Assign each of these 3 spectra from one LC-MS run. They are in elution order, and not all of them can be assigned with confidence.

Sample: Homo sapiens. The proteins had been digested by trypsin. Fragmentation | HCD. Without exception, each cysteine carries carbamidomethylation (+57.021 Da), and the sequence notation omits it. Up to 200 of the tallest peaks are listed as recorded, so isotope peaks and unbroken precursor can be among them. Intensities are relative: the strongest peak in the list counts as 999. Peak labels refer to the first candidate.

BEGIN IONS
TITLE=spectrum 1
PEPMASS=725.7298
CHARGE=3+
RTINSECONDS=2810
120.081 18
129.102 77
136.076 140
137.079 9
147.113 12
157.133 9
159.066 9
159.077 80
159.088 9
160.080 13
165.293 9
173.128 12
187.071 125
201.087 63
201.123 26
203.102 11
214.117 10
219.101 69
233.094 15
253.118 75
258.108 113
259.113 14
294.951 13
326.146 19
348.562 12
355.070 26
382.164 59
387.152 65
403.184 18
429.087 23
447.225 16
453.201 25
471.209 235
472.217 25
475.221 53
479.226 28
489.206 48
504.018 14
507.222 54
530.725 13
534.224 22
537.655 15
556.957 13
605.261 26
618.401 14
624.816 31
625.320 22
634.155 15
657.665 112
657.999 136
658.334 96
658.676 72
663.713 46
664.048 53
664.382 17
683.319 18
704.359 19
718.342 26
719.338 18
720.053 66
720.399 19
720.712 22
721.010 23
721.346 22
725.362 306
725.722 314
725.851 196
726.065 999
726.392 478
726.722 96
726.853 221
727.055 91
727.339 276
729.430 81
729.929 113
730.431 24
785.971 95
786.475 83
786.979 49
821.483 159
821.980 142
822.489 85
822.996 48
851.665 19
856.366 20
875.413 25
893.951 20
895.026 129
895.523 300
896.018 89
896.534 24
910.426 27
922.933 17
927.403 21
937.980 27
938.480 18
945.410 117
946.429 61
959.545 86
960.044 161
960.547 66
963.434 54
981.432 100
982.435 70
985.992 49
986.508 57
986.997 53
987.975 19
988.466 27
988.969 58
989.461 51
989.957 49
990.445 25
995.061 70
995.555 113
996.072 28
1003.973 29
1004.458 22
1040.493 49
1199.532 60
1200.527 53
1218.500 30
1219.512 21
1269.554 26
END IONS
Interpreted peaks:
147.113,y1
729.430,y12^2
785.971,y13^2
821.483,y14^2
895.026,y15^2
959.545,y16^2
995.061,y17^2
663.713,y17^3
187.071,b2
258.108,b3
387.152,b4
534.224,b5
605.261,b6
718.342,b7
129.102,y1-H2O
159.077,a2
720.053,p-NH3^3
120.081,imm F
136.076,imm Y
137.079,imm Y+i
160.080,a2+i
259.113,b3+i
664.048,y17^3+i
664.382,y17^3+2i
729.929,y12^2+i
730.431,y12^2+2i
786.475,y13^2+i
786.979,y13^2+2i
821.980,y14^2+i
822.489,y14^2+2i
822.996,y14^2+3i
960.044,y16^2+i
960.547,y16^2+2i
995.555,y17^2+i
Plausible peptides:
* DAAEFAISIKYNVEVKHIK (fairly confident, 90%)
Formula: C100H159N25O29
Protein: Proto-oncogene vav (VAV1, P15498)

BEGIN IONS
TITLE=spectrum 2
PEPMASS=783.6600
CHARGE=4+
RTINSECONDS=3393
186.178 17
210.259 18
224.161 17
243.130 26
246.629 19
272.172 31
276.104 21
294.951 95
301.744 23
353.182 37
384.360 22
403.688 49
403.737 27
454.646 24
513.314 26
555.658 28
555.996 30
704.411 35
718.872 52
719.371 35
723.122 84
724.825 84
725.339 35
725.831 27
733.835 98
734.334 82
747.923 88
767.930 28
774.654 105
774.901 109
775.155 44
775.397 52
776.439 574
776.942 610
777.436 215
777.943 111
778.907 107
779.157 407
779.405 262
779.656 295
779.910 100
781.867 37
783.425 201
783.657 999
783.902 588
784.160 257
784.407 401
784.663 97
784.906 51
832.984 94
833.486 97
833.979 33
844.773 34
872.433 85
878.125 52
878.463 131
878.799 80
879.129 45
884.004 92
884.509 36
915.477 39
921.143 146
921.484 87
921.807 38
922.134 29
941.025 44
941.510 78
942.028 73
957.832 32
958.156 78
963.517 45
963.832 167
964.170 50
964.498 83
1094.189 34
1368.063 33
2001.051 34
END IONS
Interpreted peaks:
513.314,y4
704.411,y11^2
747.923,y12^2
776.439,y13^2
832.984,y14^2
555.658,y14^3
941.025,y16^2
878.125,y22^3
963.517,y24^3
243.130,b2
733.835,b12^2
767.930,y13-NH3^2
353.182,b3-H2O
724.825,b12-H2O^2
781.867,b13-NH3^2
778.907,p-H2O^4
779.157,p-NH3^4
555.996,y14^3+i
734.334,b12^2+i
776.942,y13^2+i
779.405,p-NH3^4+i
779.656,p-NH3^4+2i
779.910,p-NH3^4+3i
833.486,y14^2+i
878.463,y22^3+i
878.799,y22^3+2i
879.129,y22^3+3i
Plausible peptides:
* EIQQTEEKYTDTLGSIQQHFLKPLQR with an M+1 precursor (fairly confident, 90%)
Formula: C138H220N38O45
Protein: Proto-oncogene vav (VAV1, P15498)

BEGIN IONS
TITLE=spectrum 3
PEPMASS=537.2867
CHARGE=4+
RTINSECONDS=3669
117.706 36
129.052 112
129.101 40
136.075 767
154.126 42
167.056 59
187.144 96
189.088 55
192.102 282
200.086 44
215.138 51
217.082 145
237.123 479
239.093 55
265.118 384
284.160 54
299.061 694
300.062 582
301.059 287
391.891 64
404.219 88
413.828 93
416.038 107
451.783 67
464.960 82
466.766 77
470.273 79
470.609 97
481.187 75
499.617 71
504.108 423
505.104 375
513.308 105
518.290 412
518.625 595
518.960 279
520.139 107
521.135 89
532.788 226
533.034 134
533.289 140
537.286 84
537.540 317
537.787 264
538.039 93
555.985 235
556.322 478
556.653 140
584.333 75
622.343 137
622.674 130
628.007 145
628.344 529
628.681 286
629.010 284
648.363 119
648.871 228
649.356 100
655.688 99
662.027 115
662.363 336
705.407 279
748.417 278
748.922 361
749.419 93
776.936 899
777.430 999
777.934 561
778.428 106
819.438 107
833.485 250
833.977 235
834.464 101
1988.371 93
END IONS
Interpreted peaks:
513.308,y4
584.333,y9^2
648.363,y10^2
470.273,y11^3
748.417,y12^2
776.936,y13^2
518.290,y13^3
555.985,y14^3
628.007,y16^3
265.118,b2
481.187,b4
237.123,a2
532.788,p-H2O^4
533.034,p-NH3^4
537.286,p^4
136.075,imm Y
470.609,y11^3+i
518.625,y13^3+i
518.960,y13^3+2i
533.289,p-NH3^4+i
748.922,y12^2+i
749.419,y12^2+2i
Plausible peptides:
* YTDTLGSIQQ(deam)HFLKPLQR (leaning, 70%)
* YTDTLGSIQQHFLKPLQ(deam)R (doubtful, 10%)
* YTDTLGSIQ(deam)QHFLKPLQR (doubtful, 10%)
Localization is not certain.
Protein: Proto-oncogene vav (VAV1, P15498)